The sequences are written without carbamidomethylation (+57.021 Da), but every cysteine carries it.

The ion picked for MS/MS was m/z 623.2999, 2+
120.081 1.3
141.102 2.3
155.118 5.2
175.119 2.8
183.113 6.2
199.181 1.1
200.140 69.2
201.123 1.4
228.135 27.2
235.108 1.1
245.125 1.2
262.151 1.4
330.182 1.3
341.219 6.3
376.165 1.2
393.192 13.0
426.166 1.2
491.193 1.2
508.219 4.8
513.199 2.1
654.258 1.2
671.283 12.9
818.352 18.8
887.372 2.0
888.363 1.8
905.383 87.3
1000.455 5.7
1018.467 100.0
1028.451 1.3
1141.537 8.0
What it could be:
1. NIISFYDMSR (99%)
PTMs: none | Theoretical neutral mass: 1244.5860 Da | Precursor error: -0.6 ppm | Source protein: H(+)-transporting two-sector ATPase (LOC113496116, A0A7E5VRS4) | Location: 543-552 | Species: Trichoplusia ni | Measured neutral mass: 1244.585 Da
Peak labels: 1018.467 is y8, 905.383 is y7, 200.140 is a2, 228.135 is b2, 818.352 is y6, 393.192 is y3, 671.283 is y5, 341.219 is b3, 183.113 is int IS-H2O, 1000.455 is y8-H2O, 508.219 is y4, 175.119 is y1, 513.199 is int SFYD, 887.372 is y7-H2O, 888.363 is y7-NH3, 262.151 is y2, 201.123 is int IS, 120.081 is Imm-F, 654.258 is y5-NH3, 426.166 is int FYD, 245.125 is y2-NH3, 491.193 is y4-NH3, 376.165 is y3-NH3, 235.108 is int SF

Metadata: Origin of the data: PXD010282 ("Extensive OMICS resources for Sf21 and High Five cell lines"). The study covers Spodoptera frugiperda and Trichoplusia ni. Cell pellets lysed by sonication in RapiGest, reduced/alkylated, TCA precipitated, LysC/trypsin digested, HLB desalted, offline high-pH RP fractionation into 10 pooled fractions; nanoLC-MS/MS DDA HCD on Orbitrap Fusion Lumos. Conditions of this sample: strain: High Five; material: cells; extract: tryptic peptides, high pH reversed-phase prefractionated; method: MaxQuant Andromeda peak list, HCD FTMS. Protease used: trypsin. Processing: isotope clusters collapsed and converted to charge 1; other peaks left as measured.